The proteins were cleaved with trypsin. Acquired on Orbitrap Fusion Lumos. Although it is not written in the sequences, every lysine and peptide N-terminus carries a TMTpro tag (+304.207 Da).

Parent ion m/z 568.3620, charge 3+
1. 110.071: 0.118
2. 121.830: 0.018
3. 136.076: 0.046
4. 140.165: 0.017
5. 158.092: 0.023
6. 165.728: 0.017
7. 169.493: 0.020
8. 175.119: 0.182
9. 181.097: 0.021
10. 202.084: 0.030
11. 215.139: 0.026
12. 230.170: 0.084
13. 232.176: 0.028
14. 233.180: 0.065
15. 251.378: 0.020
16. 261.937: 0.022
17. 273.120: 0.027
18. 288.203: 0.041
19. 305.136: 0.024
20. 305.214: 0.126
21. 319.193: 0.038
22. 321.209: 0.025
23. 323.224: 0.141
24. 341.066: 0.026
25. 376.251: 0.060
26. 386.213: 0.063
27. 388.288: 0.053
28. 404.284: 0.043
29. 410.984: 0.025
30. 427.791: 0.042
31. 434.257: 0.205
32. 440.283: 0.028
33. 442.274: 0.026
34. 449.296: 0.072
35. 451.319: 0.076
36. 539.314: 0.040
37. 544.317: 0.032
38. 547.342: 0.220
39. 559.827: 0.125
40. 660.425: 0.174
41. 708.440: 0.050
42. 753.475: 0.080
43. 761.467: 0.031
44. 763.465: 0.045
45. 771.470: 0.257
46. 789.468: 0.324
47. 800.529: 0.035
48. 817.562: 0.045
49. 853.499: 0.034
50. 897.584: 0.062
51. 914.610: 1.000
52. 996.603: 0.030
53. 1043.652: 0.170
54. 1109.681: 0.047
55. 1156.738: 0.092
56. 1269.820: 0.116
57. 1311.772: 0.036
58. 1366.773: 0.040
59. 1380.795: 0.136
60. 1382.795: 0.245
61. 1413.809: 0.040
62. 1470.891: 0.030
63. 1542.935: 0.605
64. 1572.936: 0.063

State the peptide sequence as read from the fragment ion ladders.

Since the precursor at m/z 568.3620 has charge 3+, its neutral mass is 1702.064 Da.

Reading the y ions from the C-terminus, with water plus a proton (19.018) as the start:
y1 175.119: +156.101 = R
y2 288.203: +113.084 = L/I
y4 817.562: +529.359 = a gap (could be K(+304.21) + P, in either order)
y5 914.610: +97.048 = P
y6 1043.652: +129.042 = E
y7 1156.738: +113.086 = L/I
y8 1269.820: +113.082 = L/I
Step from the final y ion to the whole peptide (MH+): 433.25 = E with the terminal +304.21

b ladder (N-terminus first), start = proton (1.007):
b1 434.257: +433.250 = E with the terminal +304.21
b2 547.342: +113.085 = L/I
b3 660.425: +113.083 = L/I
b4 789.468: +129.043 = E

From these steps alone: ELLEP<gap 529.359>LR. L is written for L/I.

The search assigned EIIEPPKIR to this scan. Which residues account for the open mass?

529.359 Da is PK[TMTpro], whose residues add up to 529.355.
The whole peptide comes to 1702.064 Da, against 1702.064 measured.

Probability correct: 0.99
Peaks accounted for:
158.092 → y1-NH3
175.119 → y1
288.203 → y2
305.214 → tag ion
434.257 → b1
449.296 → y5-NH3(2+)
547.342 → b2
660.425 → b3
708.440 → b7(2+)
761.467 → a4
789.468 → b4
800.529 → y4-NH3
817.562 → y4
897.584 → y5-NH3
914.610 → y5
1043.652 → y6
1156.738 → y7
1269.820 → y8